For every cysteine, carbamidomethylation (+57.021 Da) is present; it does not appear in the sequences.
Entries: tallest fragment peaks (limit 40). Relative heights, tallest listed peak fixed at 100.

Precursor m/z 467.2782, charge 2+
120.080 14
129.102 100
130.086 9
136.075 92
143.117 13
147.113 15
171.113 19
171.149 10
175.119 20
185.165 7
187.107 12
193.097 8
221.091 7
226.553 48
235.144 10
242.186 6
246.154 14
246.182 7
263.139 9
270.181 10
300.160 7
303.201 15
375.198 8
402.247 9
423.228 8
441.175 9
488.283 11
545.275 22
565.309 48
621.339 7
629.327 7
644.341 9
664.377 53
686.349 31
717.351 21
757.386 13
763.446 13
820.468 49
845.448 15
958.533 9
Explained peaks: Y immonium = 136.075, y5 = 664.377, y7 = 820.468, y4 = 565.309, y1 = 175.119, b2 = 171.113, y6 = 763.446, a2 = 143.117, b3 = 270.181, int. VY-28 = 235.144, y3 = 402.247, int. VY = 263.139, b6-17 = 629.327, a3 = 242.186
Plausible peptides: {"LGVVYNLR": "high, 99%"}
Monoisotopic mass: 932.5444 Da
Precursor mass error: -2.7 ppm
Matched intensity: 45%
Backbone bonds with an ion: 6 of 7
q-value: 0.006
From protein: Tetratricopeptide repeat protein (Ferpe_1788, H9UE98)
Location: 221-228
Protein's organism: Fervidobacterium pennivorans
Residues the ladder does not order: N6-L7

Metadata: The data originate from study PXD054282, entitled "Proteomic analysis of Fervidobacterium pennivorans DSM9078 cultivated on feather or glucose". The sample originates from Fervidobacterium pennivorans DSM 9078. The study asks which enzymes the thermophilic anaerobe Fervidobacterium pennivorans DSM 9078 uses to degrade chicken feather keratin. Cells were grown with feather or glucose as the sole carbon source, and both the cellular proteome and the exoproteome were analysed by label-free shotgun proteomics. Sample conditions: strain: DSM 9078; genome: CP003260. Digestion was done with trypsin. The mass spectrometer used for acquisition was Orbitrap Exploris 480.